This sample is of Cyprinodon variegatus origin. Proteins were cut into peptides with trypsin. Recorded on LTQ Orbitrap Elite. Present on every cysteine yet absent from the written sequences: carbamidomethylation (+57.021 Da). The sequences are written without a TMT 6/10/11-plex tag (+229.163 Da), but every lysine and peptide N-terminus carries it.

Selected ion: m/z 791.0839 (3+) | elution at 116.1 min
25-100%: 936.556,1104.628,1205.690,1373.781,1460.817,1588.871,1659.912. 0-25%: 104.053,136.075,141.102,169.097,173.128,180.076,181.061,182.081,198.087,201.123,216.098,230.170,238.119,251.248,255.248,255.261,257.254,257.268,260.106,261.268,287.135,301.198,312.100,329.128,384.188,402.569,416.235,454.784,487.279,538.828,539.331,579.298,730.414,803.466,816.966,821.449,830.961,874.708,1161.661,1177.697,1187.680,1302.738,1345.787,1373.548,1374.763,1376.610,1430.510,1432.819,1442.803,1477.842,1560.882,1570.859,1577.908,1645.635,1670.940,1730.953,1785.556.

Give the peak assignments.
y1 +Y (182.081), b2 +GE (416.235), b3 +Y (579.298), b4 +K (936.556), b7 +PAT (1205.690), b8 +P (1302.738), b9 +A (1373.781), b10 +S (1460.817), b11 +Q (1588.871), b12 +A (1659.912), b13 +A (1730.953), b7-H2O (1187.680), b10-H2O (1442.803), b11-H2O (1570.859), b12-H2O++ (821.449), a7 (1177.697), a9 (1345.787), a10 (1432.819), a11 (1560.882), internal PA-CO (141.102), internal PA (169.097), internal SL-CO (173.128), internal SQ-H2O (198.087), internal SL (201.123), internal SQ (216.098), internal MQ (260.106), internal ASQ (287.135), internal PASQ (384.188), imm(M) (104.053), imm(Y) (136.075), intact tag (230.170)

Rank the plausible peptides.
#1 GEYKPATPASQAAMQSLY	very high, 99%

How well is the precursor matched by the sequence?
Compared with the calculated m/z (791.0838), the error amounts to +0.1 ppm.

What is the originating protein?
Fructose-bisphosphate aldolase (A0A3Q2EIU3), residues 342 to 359 (not unique: other genes encoding it, 1).